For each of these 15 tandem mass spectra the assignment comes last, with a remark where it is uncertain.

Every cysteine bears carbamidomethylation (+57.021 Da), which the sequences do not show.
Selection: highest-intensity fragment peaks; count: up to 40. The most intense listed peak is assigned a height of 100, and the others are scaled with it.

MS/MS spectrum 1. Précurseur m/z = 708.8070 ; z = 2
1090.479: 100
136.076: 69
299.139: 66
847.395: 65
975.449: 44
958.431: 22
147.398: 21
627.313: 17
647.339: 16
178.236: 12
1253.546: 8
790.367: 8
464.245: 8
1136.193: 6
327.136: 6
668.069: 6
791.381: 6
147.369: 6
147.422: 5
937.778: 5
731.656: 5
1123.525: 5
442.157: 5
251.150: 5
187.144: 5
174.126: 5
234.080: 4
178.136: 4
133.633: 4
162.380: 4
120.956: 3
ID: YYDQGYYTSTR
Match probability: 0.99
Ion assignments: {"464.245": "y4", "627.313": "y5", "790.367": "y6", "847.395": "y7", "975.449": "y8", "1090.479": "y9", "1253.546": "y10", "327.136": "b2", "442.157": "b3", "958.431": "y8-NH3", "299.139": "a2", "136.076": "imm Y"}

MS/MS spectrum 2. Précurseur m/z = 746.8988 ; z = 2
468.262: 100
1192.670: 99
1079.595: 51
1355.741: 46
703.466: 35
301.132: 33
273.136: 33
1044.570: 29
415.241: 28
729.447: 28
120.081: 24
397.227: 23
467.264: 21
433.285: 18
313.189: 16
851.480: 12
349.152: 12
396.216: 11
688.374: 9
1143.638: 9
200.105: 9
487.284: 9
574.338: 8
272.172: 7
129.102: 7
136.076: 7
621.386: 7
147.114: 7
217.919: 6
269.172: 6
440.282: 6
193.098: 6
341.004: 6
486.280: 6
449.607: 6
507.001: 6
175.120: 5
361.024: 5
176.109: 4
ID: HYIDITELHVPR
Match probability: 0.99
Ion assignments: {"175.120": "y1", "272.172": "y2", "621.386": "y5", "851.480": "y7", "1079.595": "y9", "1192.670": "y10", "1355.741": "y11", "301.132": "b2", "273.136": "a2", "136.076": "imm Y"}

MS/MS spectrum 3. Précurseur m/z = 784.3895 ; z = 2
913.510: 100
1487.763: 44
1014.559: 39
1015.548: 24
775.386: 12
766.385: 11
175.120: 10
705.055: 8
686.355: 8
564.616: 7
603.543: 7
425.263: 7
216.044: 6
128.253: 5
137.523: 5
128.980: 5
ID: EEGTHTPLNIETAR
Match probability: 0.60
Ion assignments: {"175.120": "y1", "913.510": "y8", "1014.559": "y9", "686.355": "y6-NH3", "775.386": "p-H2O++"}

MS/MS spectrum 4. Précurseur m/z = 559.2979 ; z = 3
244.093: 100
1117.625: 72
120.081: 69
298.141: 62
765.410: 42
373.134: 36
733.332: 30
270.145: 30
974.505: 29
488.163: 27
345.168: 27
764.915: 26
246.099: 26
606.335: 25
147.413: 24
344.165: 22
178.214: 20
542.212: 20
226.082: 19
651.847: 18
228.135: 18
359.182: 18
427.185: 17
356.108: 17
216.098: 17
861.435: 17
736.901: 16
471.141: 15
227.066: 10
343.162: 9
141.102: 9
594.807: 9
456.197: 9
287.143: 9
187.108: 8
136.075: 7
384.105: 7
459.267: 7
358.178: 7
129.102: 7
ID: FGGLLDVLKDEQWR
Match probability: 0.50
Other possibilities: FGGLLDVIKDEQWR [0.35]
Ion assignments, assuming the first: {"733.332": "y5", "861.435": "y6", "974.505": "y7", "594.807": "y9++", "764.915": "y13++", "120.081": "imm F", "765.410": "y13++ M+1"}

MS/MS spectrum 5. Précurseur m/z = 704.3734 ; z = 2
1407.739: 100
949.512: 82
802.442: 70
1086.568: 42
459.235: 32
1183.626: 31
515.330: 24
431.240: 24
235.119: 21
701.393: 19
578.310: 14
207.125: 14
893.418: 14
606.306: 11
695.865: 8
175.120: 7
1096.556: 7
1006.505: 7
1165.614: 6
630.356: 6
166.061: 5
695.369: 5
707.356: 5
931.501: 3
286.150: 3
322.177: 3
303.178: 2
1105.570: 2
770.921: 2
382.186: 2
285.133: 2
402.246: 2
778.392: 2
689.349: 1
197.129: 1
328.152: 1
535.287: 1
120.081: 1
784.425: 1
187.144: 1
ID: (pyro)-QLPHFTADLVQR
Match probability: 0.99
Ion assignments: {"175.120": "y1", "303.178": "y2", "402.246": "y3", "515.330": "y4", "630.356": "y5", "701.393": "y6", "802.442": "y7", "949.512": "y8", "1086.568": "y9", "1183.626": "y10", "322.177": "b3", "459.235": "b4", "606.306": "b5", "707.356": "b6", "778.392": "b7", "893.418": "b8", "1006.505": "b9", "1105.570": "b10", "286.150": "y2-NH3", "784.425": "y7-H2O", "931.501": "y8-H2O", "1165.614": "y10-H2O", "689.349": "b6-H2O", "197.129": "a2", "431.240": "a4", "578.310": "a5", "695.369": "p-H2O++", "695.865": "p-NH3++", "1407.739": "p", "207.125": "PH-CO internal", "235.119": "PH internal", "285.133": "HF internal", "382.186": "PHF internal", "120.081": "imm F"}

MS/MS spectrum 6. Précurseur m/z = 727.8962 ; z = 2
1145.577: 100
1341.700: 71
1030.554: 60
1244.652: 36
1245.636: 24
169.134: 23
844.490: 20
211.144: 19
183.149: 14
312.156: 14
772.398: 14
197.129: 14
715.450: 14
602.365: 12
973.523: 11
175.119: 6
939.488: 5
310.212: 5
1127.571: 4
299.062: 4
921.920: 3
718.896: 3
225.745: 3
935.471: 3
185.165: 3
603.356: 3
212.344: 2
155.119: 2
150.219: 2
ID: LPVDGEELSNILR
Match probability: 0.99
Ion assignments: {"175.119": "y1", "602.365": "y5", "715.450": "y6", "844.490": "y7", "973.523": "y8", "1030.554": "y9", "1145.577": "y10", "1244.652": "y11", "1341.700": "y12", "211.144": "b2", "310.212": "b3", "1127.571": "y10-H2O", "183.149": "a2", "718.896": "p-H2O++", "169.134": "PV-CO internal", "197.129": "PV internal", "312.156": "PVD internal"}

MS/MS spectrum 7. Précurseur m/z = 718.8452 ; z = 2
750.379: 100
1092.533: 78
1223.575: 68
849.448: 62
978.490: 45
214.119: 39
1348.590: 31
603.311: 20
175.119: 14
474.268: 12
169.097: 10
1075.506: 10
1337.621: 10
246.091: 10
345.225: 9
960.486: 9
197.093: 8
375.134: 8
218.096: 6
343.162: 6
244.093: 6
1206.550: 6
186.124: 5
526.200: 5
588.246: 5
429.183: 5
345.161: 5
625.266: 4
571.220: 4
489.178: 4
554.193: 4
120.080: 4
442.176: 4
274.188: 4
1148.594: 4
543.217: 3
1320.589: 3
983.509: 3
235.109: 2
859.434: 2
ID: VNMNEVFEEAVR
Match probability: 0.99
Ion assignments: {"175.119": "y1", "274.188": "y2", "345.225": "y3", "474.268": "y4", "603.311": "y5", "750.379": "y6", "849.448": "y7", "978.490": "y8", "1092.533": "y9", "1223.575": "y10", "1337.621": "y11", "214.119": "b2", "345.161": "b3", "588.246": "b5", "960.486": "y8-H2O", "1075.506": "y9-NH3", "1206.550": "y10-NH3", "1320.589": "y11-NH3", "197.093": "b2-NH3", "442.176": "b4-NH3", "571.220": "b5-NH3", "186.124": "a2", "218.096": "NM-CO internal", "244.093": "NE internal", "246.091": "NM internal", "343.162": "NEV internal", "375.134": "MNE internal", "489.178": "NMNE internal", "120.080": "imm F"}

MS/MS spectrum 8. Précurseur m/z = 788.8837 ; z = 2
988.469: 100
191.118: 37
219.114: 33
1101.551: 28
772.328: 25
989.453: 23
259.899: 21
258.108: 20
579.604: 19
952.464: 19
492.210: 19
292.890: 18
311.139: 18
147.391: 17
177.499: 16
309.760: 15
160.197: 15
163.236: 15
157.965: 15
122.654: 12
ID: FAEQLSDQHVSTSK
Match probability: 0.60
Ion assignments: {"988.469": "y9", "1101.551": "y10", "219.114": "b2", "191.118": "a2", "258.108": "EQ internal"}

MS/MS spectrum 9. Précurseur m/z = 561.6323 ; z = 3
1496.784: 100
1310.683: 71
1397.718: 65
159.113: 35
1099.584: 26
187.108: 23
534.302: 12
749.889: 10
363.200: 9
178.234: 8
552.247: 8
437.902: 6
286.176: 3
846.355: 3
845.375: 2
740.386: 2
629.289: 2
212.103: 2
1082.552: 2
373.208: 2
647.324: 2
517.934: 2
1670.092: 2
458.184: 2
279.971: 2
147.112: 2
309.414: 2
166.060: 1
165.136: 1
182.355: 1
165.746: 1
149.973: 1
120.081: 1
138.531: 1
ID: SVVSPNPIGTRPDSTR
Match probability: 0.90
Ion assignments: {"363.200": "y3", "1099.584": "y10", "1310.683": "y12", "1397.718": "y13", "1496.784": "y14", "187.108": "b2", "286.176": "b3", "373.208": "b4", "1082.552": "y10-NH3", "740.386": "y14-NH3++", "159.113": "a2", "212.103": "PN internal"}

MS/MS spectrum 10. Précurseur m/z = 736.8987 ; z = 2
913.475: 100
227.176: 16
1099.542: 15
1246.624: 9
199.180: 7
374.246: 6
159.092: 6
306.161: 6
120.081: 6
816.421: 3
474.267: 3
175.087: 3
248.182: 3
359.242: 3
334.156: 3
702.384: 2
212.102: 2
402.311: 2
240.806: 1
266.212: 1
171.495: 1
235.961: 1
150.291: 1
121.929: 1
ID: LLFWPNIDDAIR
Match probability: 0.99
Ion assignments: {"359.242": "y3", "474.267": "y4", "702.384": "y6", "816.421": "y7", "913.475": "y8", "1246.624": "y10", "227.176": "b2", "374.246": "b3", "199.180": "a2", "212.102": "PN internal", "306.161": "FW-CO internal", "334.156": "FW internal", "120.081": "imm F", "159.092": "imm W"}

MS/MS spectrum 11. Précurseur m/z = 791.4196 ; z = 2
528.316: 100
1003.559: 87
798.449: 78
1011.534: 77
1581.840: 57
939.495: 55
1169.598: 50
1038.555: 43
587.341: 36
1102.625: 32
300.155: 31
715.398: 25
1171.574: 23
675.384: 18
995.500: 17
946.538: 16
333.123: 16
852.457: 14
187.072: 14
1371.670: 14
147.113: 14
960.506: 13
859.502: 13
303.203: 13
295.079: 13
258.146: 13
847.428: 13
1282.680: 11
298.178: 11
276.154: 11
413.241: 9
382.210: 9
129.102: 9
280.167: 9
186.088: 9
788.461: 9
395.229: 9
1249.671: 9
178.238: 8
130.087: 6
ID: EGLLMVSHGAPTLEK
Match probability: 0.99
Ion assignments: {"147.113": "y1", "276.154": "y2", "587.341": "y5", "715.398": "y7", "852.457": "y8", "939.495": "y9", "1038.555": "y10", "1169.598": "y11", "1282.680": "y12", "187.072": "b2", "300.155": "b3", "413.241": "b4", "995.500": "b10", "129.102": "y1-H2O", "130.087": "y1-NH3", "258.146": "y2-H2O", "395.229": "b4-H2O"}

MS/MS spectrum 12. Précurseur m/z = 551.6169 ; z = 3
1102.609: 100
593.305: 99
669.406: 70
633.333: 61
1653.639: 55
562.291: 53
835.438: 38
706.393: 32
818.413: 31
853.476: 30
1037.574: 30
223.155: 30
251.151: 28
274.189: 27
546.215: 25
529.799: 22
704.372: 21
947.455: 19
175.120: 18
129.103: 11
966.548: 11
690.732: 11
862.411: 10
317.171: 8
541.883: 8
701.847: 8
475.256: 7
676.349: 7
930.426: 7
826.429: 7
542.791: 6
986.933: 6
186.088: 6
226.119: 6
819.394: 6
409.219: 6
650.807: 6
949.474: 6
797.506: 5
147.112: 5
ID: HIVNEIENAASGDRK
Match probability: 0.99
Ion assignments: {"147.112": "y1", "475.256": "y4", "562.291": "y5", "633.333": "y6", "317.171": "y6++", "704.372": "y7", "818.413": "y8", "947.455": "y9", "701.847": "y13++", "251.151": "b2", "593.305": "b5", "706.393": "b6", "835.438": "b7", "949.474": "b8", "129.103": "y1-H2O", "930.426": "y9-NH3", "409.219": "b7-H2O++", "223.155": "a2", "186.088": "NA internal"}

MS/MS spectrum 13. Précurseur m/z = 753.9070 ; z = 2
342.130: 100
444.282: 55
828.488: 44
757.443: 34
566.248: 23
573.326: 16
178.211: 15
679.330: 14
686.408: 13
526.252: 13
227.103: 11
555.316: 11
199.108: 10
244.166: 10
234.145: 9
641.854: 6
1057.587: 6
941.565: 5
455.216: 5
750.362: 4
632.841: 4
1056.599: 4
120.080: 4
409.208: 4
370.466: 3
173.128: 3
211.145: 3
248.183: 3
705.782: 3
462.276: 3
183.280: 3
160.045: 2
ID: (pyro)-QLPEDLAAIEPLSK
Match probability: 0.99
Ion assignments: {"234.145": "y2", "444.282": "y4", "573.326": "y5", "686.408": "y6", "757.443": "y7", "828.488": "y8", "941.565": "y9", "1056.599": "y10", "641.854": "y12++", "566.248": "b5", "679.330": "b6", "750.362": "b7", "555.316": "y5-H2O", "462.276": "y9-H2O++", "632.841": "y12-H2O++", "199.108": "PE-CO internal", "211.145": "LP internal", "227.103": "PE internal", "342.130": "PED internal", "455.216": "LPED internal", "526.252": "PEDLA internal"}

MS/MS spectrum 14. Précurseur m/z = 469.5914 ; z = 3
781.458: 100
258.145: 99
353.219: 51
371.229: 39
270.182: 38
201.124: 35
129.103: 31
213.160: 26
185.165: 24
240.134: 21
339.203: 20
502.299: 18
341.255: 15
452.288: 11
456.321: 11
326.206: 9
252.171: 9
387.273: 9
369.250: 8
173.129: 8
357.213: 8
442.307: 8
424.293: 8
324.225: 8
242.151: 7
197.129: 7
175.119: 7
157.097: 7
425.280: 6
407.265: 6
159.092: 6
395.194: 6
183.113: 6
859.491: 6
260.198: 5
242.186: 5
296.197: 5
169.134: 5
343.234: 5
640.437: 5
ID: VYEDM(ox)LAIPVIK
Match probability: 0.90
Ion assignments: {"260.198": "y2", "456.321": "y4", "640.437": "y6", "129.103": "y1-H2O", "242.186": "y2-H2O", "341.255": "y3-H2O"}

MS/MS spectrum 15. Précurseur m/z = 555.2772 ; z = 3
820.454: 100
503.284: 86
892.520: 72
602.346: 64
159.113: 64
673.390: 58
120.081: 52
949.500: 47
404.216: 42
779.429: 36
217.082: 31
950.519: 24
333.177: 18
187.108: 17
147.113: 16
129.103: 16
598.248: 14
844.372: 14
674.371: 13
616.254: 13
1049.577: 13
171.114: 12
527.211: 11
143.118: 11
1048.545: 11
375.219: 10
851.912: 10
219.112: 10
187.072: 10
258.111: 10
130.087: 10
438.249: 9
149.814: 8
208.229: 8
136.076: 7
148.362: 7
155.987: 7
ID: SVGDGEAVEFAVVAGEK
Match probability: 0.99
Ion assignments: {"147.113": "y1", "333.177": "y3", "404.216": "y4", "503.284": "y5", "602.346": "y6", "673.390": "y7", "820.454": "y8", "949.500": "y9", "187.108": "b2", "616.254": "b7", "844.372": "b9", "129.103": "y1-H2O", "130.087": "y1-NH3", "527.211": "b6-H2O", "598.248": "b7-H2O", "159.113": "a2", "143.118": "AV-CO internal", "171.114": "AV internal", "187.072": "GE internal", "219.112": "FA internal", "258.111": "GEA internal", "120.081": "imm F"}

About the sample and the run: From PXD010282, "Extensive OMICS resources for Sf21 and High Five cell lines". The study covers Spodoptera frugiperda and Trichoplusia ni. Proteins were digested with trypsin. Fragment peaks have been charge-reduced to 1+ wherever their charge could be determined.